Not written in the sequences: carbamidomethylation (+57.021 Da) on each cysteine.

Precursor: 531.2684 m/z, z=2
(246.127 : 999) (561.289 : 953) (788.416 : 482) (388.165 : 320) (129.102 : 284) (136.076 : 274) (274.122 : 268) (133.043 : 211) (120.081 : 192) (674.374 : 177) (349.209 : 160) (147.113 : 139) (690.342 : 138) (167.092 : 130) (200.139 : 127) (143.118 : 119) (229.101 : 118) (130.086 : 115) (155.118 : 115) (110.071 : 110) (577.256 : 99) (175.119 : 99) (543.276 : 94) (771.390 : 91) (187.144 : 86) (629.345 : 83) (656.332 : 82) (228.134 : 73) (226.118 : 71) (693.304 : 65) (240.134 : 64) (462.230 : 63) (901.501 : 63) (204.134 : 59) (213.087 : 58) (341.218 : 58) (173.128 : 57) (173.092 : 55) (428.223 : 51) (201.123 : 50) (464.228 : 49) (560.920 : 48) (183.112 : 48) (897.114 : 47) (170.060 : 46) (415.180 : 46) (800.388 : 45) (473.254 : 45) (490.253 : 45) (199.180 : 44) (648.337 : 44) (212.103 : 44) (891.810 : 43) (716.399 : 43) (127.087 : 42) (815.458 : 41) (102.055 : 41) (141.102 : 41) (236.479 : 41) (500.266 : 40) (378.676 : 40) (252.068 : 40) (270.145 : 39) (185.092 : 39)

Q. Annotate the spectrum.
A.
147.113,y1
349.209,y3
561.289,y5
674.374,y6
788.416,y7
901.501,y8
274.122,b2
388.165,b3
129.102,y1-H2O
130.086,y1-NH3
543.276,y5-H2O
771.390,y7-NH3
133.043,a1
246.127,a2
185.092,int(PD-CO)
200.139,int(LN-CO)
213.087,int(PD)
228.134,int(LN)
341.218,int(LNI)
415.180,int(PDTT)

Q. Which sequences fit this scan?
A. CLNIPDTTK
Reliability: 0.99
Other candidates: none in contention

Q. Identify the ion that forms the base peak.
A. The peak at m/z 246.127 belongs to a2, i.e. the first 2 residues (CL), charge 1+, minus CO.